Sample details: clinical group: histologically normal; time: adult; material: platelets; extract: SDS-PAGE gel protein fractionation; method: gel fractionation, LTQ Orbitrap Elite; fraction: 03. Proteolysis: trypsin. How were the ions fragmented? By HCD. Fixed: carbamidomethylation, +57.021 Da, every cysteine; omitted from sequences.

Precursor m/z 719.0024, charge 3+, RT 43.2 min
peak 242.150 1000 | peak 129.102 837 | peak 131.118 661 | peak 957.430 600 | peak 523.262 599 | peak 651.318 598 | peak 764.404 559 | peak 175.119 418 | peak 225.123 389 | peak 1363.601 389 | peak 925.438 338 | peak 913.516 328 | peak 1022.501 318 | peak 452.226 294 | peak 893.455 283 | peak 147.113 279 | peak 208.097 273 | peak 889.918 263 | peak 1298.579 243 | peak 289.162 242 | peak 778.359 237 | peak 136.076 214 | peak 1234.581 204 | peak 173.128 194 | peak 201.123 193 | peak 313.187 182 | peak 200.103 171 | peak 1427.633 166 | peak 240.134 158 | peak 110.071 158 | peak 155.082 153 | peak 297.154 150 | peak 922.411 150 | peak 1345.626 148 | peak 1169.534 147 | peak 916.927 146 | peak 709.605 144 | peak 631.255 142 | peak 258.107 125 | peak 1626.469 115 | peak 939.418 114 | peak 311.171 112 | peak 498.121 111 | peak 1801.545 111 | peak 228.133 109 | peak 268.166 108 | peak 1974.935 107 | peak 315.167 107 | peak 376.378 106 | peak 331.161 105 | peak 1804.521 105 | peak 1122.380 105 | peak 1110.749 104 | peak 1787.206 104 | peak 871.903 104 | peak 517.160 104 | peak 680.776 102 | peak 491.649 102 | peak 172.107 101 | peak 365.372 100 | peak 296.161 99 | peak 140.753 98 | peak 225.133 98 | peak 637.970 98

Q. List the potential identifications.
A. LQATGEKEEM(+15.99)EELQAYNR - 99%

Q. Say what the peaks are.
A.
136.076,imm. Y
172.107,int(QA-CO)
175.119,y_1
200.103,int(QA)
225.123,b_2-NH3
242.150,b_2
289.162,y_2
296.161,b_3-NH3
297.154,int(GEK-H2O)
313.187,b_3
315.167,int(GEK)
452.226,y_3
523.262,y_4
651.318,y_5
764.404,y_6
778.359,y_12++
893.455,y_7
925.438,y_16-CH4SO++
957.430,y_16++
1022.501,y_8
1169.534,y_9
1298.579,y_10

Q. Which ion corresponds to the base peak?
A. Ion b_2 is the peak at m/z 242.150: the first 2 residues (LQ), charge 1+.

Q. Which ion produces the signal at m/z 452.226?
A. What appears at m/z 452.226 is y_3, namely the last 3 residues (YNR), charge 1+.

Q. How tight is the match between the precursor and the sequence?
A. Compared with the calculated m/z (719.0039), the error amounts to -2.1 ppm.